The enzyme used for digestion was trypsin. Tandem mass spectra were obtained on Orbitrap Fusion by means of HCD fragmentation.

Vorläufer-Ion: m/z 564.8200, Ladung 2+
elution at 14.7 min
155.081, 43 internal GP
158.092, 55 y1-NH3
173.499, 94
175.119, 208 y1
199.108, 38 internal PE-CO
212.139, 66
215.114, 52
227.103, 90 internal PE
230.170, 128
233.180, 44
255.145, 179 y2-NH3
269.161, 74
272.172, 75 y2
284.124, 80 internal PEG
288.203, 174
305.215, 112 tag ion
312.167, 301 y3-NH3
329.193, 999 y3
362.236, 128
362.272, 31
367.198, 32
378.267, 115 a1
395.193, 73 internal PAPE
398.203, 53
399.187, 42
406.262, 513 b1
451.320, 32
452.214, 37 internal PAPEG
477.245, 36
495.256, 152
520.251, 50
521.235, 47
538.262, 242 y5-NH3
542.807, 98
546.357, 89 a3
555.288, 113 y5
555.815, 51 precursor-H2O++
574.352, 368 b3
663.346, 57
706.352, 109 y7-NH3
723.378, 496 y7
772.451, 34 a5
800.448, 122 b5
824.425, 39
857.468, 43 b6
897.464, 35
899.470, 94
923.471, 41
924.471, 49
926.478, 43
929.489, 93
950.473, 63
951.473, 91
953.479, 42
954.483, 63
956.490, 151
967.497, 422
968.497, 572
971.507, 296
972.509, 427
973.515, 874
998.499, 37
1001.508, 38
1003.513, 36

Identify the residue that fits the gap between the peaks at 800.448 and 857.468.
Gap of 57.020 observed, consistent with residue mass 57.021 for glycine (G).

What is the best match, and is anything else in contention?
  [+304.2071]-TPAPEGPR (0.95)